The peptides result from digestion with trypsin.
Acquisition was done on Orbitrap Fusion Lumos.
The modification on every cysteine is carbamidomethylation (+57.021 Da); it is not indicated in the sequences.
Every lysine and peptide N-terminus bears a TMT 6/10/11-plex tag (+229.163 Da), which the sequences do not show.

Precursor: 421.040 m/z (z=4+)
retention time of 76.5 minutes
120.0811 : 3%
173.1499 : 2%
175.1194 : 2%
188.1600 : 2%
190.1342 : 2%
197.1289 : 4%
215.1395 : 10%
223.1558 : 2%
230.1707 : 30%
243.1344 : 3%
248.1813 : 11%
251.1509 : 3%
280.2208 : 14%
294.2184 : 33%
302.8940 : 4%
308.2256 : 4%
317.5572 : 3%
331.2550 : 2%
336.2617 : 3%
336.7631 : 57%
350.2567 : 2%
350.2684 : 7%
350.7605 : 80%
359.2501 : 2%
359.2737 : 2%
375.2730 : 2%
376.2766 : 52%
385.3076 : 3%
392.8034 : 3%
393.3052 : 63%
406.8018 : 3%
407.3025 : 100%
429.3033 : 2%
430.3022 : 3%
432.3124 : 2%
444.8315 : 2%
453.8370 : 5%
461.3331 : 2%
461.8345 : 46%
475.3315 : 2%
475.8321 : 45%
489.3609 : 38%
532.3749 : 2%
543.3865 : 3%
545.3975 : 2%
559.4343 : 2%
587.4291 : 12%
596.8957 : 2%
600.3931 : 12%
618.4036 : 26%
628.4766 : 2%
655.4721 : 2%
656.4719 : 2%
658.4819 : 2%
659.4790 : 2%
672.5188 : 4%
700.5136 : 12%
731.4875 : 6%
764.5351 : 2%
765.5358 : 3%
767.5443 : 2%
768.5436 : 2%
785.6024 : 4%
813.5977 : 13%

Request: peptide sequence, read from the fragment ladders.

The precursor m/z of 421.040 at charge 4+ translates to a neutral mass of 1680.131 Da.

y fragments, read from the C-terminus, starting with one water and one proton (19.018):
y1 376.2766: +357.2588 = K(+229.16)
y2 489.3609: +113.0843 = L/I
y3 618.4036: +129.0427 = E
y4 731.4875: +113.0839 = L/I
Delta (MH+ - last y): 949.65 = a gap of unknown composition

We read the b series from the N-terminus, starting from a proton (1.007):
b1 587.4291: +586.4218 = K(+229.16) with the terminal +229.16
b2 700.5136: +113.0845 = L/I
b3 813.5977: +113.0841 = L/I

From b 813.5977, y 731.4875 and the neutral mass: 137.06 = H

Calculated mass 1680.127 Da; matched peptide KLIHLEIK. The steps do not tell L from I, so the letters chosen there are not shown by the ladders.

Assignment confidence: 99%
Fragment assignments:
| m/z | ion |
|---|---|
| 215.1395 | int(LE-CO) |
| 223.1558 | int(IH-CO) |
| 230.1707 | cleaved tag |
| 243.1344 | int(LE) |
| 251.1509 | int(IH) |
| 294.2184 | b1²⁺ |
| 317.5572 | b4³⁺ |
| 350.7605 | b2²⁺ |
| 359.2501 | y1-NH3 |
| 376.2766 | y1 |
| 407.3025 | b3²⁺ |
| 475.8321 | b4²⁺ |
| 489.3609 | y2 |
| 532.3749 | b5²⁺ |
| 559.4343 | a1 |
| 587.4291 | b1 |
| 596.8957 | b6²⁺ |
| 600.3931 | y3-H2O |
| 618.4036 | y3 |
| 672.5188 | a2 |
| 700.5136 | b2 |
| 731.4875 | y4 |
| 785.6024 | a3 |
| 813.5977 | b3 |